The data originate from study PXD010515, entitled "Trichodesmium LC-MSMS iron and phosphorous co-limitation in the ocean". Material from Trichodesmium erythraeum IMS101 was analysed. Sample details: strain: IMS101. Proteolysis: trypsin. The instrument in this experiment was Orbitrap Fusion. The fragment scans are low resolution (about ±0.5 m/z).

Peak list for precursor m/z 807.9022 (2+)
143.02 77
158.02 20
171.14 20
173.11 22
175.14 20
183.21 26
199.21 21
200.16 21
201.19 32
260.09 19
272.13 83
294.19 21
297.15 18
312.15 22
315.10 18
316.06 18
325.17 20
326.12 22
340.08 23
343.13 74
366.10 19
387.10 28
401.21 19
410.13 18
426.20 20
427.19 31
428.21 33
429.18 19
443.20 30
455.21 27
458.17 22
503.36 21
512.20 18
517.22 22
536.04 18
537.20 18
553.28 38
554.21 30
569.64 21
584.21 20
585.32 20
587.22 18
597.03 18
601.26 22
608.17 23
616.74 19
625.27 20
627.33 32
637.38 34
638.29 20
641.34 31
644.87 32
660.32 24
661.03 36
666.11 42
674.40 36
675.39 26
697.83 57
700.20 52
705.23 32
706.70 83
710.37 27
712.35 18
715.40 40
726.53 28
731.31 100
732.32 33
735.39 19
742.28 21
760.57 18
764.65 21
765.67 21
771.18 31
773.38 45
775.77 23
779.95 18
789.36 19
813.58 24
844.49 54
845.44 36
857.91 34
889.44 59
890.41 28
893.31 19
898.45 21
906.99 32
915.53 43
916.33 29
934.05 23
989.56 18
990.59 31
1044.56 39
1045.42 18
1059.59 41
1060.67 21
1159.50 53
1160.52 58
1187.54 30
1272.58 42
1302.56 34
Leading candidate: AAEAIDEALGGNGDALK
How sure: 99%
Close rivals: none in contention
Monoisotopic mass: 1613.7897 Da
Cleavages seen: 11 of 16
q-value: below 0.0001
From protein: Geranylgeranyl reductase (Tery_3777, Q10Y50)
Position in protein: 280-296
Observed mass: 1613.790 Da
Order not shown by the fragments: G11-N12, G13-A15, L16-K17
Annotated peaks:
* 260.09 = y2
* 503.36 = y5
* 674.40 = y7
* 731.31 = y8
* 844.49 = y9
* 915.53 = y10
* 1044.56 = y11
* 1159.50 = y12
* 1272.58 = y13
* 143.02 = b2
* 272.13 = b3
* 343.13 = b4
* 700.20 = b7
* 771.18 = b8
* 898.45 = y10-NH3
* 325.17 = b4-H2O
* 553.28 = b6-H2O
* 315.10 = a4
* 428.21 = a5 or y4-H2O
* 732.32 = y8 isotope
* 845.44 = y9 isotope
* 1045.42 = y11 isotope